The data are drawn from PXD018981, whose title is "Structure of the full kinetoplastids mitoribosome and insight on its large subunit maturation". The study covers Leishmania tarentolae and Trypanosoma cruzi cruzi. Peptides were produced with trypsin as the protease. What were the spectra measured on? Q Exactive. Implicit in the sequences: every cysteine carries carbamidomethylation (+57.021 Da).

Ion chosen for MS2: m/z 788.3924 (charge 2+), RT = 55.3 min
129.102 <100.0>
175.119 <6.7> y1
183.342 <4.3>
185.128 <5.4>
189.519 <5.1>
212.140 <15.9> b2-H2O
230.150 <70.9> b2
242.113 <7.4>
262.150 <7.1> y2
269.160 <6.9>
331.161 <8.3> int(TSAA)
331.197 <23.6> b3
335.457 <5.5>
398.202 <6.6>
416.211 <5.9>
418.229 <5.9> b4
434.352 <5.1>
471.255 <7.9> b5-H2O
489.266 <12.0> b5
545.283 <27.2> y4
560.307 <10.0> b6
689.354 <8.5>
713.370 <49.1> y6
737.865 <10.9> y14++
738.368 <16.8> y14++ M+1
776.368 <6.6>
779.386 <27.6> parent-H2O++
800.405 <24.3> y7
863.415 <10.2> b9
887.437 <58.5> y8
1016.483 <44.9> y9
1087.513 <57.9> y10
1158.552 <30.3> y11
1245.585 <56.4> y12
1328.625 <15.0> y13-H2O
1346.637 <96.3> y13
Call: TKTSAAESSPAPWSR, 99%
Modified residues: none
Monoisotopic mass: 1574.7689 Da
Error: +0.9 ppm
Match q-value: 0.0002